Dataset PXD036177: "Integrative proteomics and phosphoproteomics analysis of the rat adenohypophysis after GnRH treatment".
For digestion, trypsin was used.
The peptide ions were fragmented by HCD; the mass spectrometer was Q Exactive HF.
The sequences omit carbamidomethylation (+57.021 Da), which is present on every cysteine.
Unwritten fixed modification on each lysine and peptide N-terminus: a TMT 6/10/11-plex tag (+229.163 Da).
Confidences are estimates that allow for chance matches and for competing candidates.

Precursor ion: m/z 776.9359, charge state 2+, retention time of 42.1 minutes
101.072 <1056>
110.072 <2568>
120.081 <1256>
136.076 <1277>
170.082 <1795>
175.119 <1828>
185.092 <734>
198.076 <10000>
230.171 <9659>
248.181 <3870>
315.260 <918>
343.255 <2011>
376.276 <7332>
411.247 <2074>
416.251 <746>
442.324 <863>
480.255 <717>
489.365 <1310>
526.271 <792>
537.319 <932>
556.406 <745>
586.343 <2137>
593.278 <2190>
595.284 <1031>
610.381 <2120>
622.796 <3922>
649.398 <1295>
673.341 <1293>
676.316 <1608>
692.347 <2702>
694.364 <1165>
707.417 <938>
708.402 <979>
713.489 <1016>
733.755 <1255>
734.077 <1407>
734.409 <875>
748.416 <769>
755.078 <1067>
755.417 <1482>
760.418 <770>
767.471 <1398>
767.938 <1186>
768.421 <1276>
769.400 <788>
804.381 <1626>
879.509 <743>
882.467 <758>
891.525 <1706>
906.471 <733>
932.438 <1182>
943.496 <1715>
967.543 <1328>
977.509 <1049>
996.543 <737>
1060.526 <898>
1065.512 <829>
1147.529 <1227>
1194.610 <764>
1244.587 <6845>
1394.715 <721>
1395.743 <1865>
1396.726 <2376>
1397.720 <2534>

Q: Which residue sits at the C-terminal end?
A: K = lysine.

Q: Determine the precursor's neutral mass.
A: The m/z less the proton mass (1.00728), all multiplied by 2, is 1551.857 Da.

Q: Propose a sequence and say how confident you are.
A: LQDIEDAYK (prob. 95%)

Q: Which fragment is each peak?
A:
mz,ion
101.072,immonium Q
136.076,immonium Y
230.171,tag ion
315.260,a1
343.255,b1
376.276,y1
586.343,b3
610.381,y3
767.938,prec-H2O^2
768.421,prec-NH3^2
943.496,b6
967.543,y6

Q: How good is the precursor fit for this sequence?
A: Calculated m/z: 776.9348; error: +1.4 ppm.

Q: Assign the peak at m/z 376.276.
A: The peak at m/z 376.276 is the ion y1, which here means the last residue (K), charge 1+.